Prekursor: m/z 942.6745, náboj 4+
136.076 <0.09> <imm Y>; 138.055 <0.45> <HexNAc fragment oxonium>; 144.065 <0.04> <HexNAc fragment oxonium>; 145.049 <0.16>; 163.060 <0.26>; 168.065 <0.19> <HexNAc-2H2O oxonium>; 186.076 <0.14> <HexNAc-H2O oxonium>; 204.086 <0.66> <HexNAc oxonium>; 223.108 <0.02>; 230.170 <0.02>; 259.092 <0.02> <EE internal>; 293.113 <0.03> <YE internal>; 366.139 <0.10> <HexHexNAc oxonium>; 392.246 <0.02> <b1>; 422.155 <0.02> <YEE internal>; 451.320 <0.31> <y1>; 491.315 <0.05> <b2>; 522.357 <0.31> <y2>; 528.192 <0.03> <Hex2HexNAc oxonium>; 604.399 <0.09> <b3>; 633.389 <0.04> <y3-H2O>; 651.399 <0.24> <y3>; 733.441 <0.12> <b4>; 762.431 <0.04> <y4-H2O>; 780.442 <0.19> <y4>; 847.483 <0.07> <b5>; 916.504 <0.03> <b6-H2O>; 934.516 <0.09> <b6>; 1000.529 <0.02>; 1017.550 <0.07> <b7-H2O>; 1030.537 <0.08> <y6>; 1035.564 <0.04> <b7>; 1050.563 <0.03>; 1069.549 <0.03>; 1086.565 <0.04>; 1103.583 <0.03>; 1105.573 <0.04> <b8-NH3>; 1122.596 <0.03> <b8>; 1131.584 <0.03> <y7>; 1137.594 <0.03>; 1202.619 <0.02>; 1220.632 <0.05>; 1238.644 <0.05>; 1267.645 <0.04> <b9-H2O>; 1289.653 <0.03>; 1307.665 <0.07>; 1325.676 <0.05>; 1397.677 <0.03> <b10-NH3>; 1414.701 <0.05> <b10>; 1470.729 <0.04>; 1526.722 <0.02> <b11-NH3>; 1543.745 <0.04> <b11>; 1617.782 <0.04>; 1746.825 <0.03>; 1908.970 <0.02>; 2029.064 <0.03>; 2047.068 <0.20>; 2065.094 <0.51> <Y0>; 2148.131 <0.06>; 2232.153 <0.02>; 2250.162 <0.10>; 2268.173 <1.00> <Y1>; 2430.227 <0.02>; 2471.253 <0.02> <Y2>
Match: (+304.21)-SVLEN(+1702.58)STSYEEAK(+304.21) [good, 90%]
Precursor error: +0.1 ppm
Bonds covered: 12 of 12
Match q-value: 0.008
Source protein: Acid ceramidase (Asah1, Q6P7S1)
Position in protein: 254-266
Residues whose order the peaks leave open: none

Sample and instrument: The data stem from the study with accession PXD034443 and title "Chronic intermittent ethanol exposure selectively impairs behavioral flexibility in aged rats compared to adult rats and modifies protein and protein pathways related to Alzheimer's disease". The sample material stems from Rattus norvegicus. Recorded for this sample: material: hippocampus; time: young adult (8 weeks old at start); tmt mix: ethanol gavage and water gavage rats; fraction: 16. Protein cleavage by trypsin. Which instrument? Q Exactive HF.